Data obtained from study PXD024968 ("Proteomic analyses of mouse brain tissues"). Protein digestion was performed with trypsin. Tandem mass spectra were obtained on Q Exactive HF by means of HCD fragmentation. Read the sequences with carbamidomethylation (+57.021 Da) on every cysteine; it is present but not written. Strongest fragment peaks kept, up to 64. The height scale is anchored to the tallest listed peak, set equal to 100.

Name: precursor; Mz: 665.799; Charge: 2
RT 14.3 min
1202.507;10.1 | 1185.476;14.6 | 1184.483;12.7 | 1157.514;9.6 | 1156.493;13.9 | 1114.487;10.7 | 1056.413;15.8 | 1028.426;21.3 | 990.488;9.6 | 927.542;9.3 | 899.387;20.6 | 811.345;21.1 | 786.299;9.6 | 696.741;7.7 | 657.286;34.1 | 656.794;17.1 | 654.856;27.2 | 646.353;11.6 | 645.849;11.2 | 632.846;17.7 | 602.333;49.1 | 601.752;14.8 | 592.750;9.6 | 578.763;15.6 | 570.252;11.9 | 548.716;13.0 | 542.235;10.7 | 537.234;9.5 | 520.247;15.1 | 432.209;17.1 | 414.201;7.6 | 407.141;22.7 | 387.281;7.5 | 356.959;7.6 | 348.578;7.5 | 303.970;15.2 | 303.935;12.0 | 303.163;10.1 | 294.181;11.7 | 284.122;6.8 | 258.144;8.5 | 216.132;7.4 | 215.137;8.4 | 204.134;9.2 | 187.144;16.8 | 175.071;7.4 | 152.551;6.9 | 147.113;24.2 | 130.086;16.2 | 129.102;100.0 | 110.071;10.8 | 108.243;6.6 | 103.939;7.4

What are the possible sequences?
  KSSCDSLDYQK: high

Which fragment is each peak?
129.102  y1-H2O
657.286  precursor-NH3++
147.113  y1
1028.426  y8
656.794  precursor-H2O++
130.086  y1-NH3
1056.413  b9
601.752  y10++
1185.476  y10-NH3
1156.493  a10
1184.483  b10
1202.507  y10
303.163  b3
592.750  b10++
258.144  y2-NH3
216.132  b2